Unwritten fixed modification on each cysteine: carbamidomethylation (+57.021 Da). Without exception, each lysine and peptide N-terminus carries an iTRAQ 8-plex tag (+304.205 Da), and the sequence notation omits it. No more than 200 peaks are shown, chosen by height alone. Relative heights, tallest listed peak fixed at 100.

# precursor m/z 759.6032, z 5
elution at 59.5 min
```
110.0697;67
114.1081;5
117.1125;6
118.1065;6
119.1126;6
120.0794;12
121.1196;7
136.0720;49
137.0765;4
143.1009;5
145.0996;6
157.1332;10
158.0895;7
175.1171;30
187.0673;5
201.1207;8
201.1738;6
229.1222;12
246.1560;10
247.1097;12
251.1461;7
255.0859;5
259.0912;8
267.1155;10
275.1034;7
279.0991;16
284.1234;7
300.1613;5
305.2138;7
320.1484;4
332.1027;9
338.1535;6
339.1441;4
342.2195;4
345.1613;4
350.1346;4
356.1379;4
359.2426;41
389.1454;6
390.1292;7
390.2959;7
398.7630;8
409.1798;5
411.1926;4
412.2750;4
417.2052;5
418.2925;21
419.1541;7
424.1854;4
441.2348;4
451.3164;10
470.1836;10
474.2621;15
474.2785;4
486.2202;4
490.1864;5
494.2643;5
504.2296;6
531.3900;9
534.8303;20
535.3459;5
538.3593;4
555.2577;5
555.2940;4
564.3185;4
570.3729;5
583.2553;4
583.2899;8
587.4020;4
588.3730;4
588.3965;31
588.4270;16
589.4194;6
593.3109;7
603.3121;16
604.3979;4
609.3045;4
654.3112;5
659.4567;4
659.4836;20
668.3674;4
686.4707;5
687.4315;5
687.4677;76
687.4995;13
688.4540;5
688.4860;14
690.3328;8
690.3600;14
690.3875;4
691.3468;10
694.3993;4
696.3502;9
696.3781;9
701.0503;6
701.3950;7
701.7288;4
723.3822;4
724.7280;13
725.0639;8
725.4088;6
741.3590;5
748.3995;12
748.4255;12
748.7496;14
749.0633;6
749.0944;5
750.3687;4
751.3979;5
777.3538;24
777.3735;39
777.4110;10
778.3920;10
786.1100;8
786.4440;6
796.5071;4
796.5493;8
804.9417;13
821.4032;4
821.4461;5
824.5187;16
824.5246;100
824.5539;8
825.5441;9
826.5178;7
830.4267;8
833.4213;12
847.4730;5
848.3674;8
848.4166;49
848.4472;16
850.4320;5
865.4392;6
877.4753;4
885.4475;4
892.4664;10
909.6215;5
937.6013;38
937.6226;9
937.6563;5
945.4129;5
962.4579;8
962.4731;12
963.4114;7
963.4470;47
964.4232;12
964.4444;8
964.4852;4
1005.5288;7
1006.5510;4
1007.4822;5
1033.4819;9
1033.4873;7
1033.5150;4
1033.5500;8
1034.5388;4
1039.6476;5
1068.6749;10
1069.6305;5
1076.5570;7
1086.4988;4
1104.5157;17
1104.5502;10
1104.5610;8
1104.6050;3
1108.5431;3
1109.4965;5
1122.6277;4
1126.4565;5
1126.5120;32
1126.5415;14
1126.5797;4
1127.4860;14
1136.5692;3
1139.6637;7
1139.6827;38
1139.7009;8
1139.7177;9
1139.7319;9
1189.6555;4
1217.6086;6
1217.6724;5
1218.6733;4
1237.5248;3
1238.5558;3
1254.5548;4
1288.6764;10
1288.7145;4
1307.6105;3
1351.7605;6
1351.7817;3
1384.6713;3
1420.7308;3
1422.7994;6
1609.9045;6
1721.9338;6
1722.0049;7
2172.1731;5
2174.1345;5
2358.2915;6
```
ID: ILGVHIMAPN(deam)AGELIHEAAIALQYDASSEDIAR
Certainty: strong
Could also be: -
Modified residues: deamidation on N10; Chemical formula: C160[13C]7H269N44[15N]O53S; Intensity explained: 45%; Bond coverage: 27 of 32; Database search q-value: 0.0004; Neutral mass: 3792.980 Da
Peak annotations:
Imm-H 110.0697
reporter ion 114.1081
reporter ion 117.1125
reporter ion 118.1065
reporter ion 119.1126
reporter ion 121.1196
y1-NH3 158.0895
y1 175.1171
y4-NH3++ 229.1222
y2 246.1560
internal-YD 279.0991
internal-APN(deam) 284.1234
tag ion 305.2138
y3-NH3 342.2195
internal-YDA 350.1346
y3 359.2426
a1 390.2959
internal-HEAA 409.1798
b1 418.2925
internal-PN(deam)AGE 470.1836
y4 474.2621
b2 531.3900
b7++ 534.8303
b3 588.3965
y5 603.3121
b4 687.4677
y6 690.3328
b17+++ 701.0503
b18+++ 724.7280
b18+++ 13C 725.0639
b19+++ 748.3995
y7 777.3735
b20+++ 786.1100
b20+++ 13C 786.4440
b13++ 804.9417
b5 824.5246
b22+++ 847.4730
y8 848.4166
a6 909.6215
b6 937.6226
y9-H2O 945.4129
y9 963.4470
y9 13C 964.4444
b26+++ 1006.5510
b7 1068.6749
y10 1126.5120
b8 1139.6827
y11-NH3 1237.5248
y11 1254.5548
b10 1351.7605
b11 1422.7994
b14 1721.9338
b18 2172.1731

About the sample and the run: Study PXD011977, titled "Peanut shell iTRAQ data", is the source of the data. The material is from Arachis hypogaea. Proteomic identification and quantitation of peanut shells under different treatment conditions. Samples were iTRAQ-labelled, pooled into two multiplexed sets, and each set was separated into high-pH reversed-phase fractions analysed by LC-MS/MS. Sample conditions: run type: fraction series; material: shell; extract: high-pH reversed-phase peptide fraction; itraq channels: mixed treatment conditions. Proteins were cut into peptides with trypsin. MS used: TripleTOF 5600.